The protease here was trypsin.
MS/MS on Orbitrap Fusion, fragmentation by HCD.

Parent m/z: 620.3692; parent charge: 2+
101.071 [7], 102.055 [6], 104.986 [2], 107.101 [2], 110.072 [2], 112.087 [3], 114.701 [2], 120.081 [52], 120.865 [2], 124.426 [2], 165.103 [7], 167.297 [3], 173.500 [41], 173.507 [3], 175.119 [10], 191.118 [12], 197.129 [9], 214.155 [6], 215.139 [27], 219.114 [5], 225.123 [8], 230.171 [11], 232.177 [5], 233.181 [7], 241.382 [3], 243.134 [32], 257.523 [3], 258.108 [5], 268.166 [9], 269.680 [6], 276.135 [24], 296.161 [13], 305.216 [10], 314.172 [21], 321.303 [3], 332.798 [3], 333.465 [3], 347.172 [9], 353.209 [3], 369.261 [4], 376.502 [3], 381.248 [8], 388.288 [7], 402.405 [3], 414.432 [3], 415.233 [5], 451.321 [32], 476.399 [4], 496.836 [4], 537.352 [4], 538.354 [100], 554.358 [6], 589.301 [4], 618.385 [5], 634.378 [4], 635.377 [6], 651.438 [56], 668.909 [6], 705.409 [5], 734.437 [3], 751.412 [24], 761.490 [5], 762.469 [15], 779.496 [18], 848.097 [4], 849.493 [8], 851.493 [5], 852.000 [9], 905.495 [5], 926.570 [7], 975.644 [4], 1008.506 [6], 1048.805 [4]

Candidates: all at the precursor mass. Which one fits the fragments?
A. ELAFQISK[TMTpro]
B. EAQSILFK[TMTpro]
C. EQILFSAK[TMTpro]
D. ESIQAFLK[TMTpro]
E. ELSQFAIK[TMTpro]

Candidate A, ELAFQISK[TMTpro]. How many b and y ions does each candidate match? 8 for A, 1 for B, 2 for C, 1 for D and 2 for E.

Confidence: fairly confident
Assignments: 538.354 y2, 651.438 y3, 120.081 immonium F, 451.321 y1, 243.134 b2, 215.139 a2, 276.135 FQ internal, 314.172 b3, 779.496 y4, 762.469 y4-NH3, 296.161 b3-H2O, 191.118 AF-CO internal, 305.216 whole tag, 347.172 AFQ internal, 225.123 b2-H2O, 381.248 y4-H2O 2+, 101.071 immonium Q, 926.570 y5, 102.055 a1, 219.114 AF internal, 761.490 y4-H2O, 589.301 b5